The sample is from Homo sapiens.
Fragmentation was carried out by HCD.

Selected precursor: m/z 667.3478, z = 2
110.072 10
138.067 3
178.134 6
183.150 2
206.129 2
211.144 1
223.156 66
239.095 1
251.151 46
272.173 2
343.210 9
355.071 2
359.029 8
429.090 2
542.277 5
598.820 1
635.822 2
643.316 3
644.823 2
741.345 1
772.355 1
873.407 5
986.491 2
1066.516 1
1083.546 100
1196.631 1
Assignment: HIPITEQGDAPR
Confidence: 99%
Modifications: none; Theoretical neutral mass: 1332.6786 Da; Precursor error: +1.8 ppm; Matched intensity: 90%; Cleavages seen: 8 of 11; Source protein: Gem-associated protein 6 (GEMIN6, Q8WXD5); Species: Homo sapiens; Neutral mass: 1332.681 Da
Explained peaks: 110.072 imm(H), 183.150 IP-CO internal, 211.144 IP internal, 223.156 a2, 251.151 b2, 272.173 y2, 343.210 y3, 542.277 y10^2, 598.820 y11^2, 643.316 y6, 772.355 y7, 873.407 y8, 986.491 y9, 1066.516 y10-NH3, 1083.546 y10, 1196.631 y11